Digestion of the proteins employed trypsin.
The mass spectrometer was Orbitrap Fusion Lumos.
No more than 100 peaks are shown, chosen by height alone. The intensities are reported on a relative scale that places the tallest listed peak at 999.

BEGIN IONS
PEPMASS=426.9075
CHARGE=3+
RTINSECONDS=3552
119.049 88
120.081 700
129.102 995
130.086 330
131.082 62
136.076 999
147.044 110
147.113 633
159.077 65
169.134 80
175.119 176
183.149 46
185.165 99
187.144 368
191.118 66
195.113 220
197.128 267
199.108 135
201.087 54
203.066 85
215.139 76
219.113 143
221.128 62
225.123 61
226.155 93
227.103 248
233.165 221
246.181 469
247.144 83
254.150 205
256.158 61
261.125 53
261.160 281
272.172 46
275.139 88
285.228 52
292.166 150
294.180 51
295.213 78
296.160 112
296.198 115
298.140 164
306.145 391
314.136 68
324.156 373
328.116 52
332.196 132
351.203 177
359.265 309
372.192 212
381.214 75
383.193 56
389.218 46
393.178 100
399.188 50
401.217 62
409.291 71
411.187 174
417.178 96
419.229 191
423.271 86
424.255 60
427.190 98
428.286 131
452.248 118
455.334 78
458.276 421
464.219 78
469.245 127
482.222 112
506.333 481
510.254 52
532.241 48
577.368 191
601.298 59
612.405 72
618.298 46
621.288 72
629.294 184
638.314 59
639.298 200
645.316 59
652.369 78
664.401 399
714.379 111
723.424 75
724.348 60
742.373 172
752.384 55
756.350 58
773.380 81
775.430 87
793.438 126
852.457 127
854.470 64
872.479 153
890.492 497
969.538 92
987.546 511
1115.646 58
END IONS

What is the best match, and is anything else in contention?
YKPPESAFLVK (near certain, 99%)

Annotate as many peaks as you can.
{"147.113": "y1", "246.181": "y2", "359.265": "y3", "506.333": "y4", "577.368": "y5", "664.401": "y6", "793.438": "y7", "890.492": "y8", "987.546": "y9", "1115.646": "y10", "292.166": "b2", "389.218": "b3", "195.113": "b3++", "773.380": "b7", "129.102": "y1-H2O", "130.086": "y1-NH3", "775.430": "y7-H2O", "872.479": "y8-H2O", "969.538": "y9-H2O", "275.139": "b2-NH3", "372.192": "b3-NH3", "469.245": "b4-NH3", "756.350": "b7-NH3", "131.082": "internal-SA-CO", "159.077": "internal-SA", "191.118": "internal-AF-CO", "199.108": "internal-PE-CO", "219.113": "internal-AF", "226.155": "internal-KP", "227.103": "internal-PE", "233.165": "internal-FL-CO", "261.160": "internal-FL", "306.145": "internal-SAF", "314.136": "internal-PES", "324.156": "internal-PPE", "332.196": "internal-AFL", "411.187": "internal-PPES", "419.229": "internal-SAFL", "452.248": "internal-KPPE", "482.222": "internal-PPESA", "532.241": "internal-PESAF", "629.294": "internal-PPESAF", "120.081": "Imm-F", "136.076": "Imm-Y"}

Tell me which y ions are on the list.
y1, y2, y3, y4, y5, y6, y7, y8, y9 and y10.

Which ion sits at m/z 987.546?
The identity of the m/z 987.546 peak is y9: the last 9 residues (PPESAFLVK), charge 1+.

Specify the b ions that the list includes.
b2, b3 and b7.